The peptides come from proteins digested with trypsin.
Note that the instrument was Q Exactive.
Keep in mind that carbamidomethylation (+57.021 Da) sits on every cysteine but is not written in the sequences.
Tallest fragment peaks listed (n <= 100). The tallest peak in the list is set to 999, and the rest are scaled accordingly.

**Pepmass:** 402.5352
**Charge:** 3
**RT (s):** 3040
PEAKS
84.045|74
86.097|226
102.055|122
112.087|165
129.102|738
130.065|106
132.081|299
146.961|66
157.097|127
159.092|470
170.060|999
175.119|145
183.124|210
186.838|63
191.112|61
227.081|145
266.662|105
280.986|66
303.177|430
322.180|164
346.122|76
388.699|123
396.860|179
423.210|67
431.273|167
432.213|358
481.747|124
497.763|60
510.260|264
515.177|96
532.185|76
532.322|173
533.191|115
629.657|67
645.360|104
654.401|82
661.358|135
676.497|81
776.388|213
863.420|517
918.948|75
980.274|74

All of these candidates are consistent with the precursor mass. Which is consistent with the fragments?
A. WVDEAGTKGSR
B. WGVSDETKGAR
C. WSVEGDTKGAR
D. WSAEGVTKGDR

B (WGVSDETKGAR). The counts of b and y ions that match are 3 for A, 12 for B, 6 for C and 2 for D.

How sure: 0.99
Assignments: {"175.119": "y1", "303.177": "y3", "431.273": "y4", "532.322": "y5", "266.662": "y5^2+", "661.358": "y6", "776.388": "y7", "388.699": "y7^2+", "863.420": "y8", "432.213": "y8^2+", "481.747": "y9^2+", "510.260": "y10^2+", "322.180": "y6-H2O^2+", "423.210": "y8-H2O^2+", "396.860": "precursor-NH3^3+", "129.102": "internal-GV-CO", "157.097": "internal-GV", "346.122": "internal-DET", "84.045": "immonium E-H2O", "102.055": "immonium E", "112.087": "immonium R-NH3", "159.092": "immonium W"}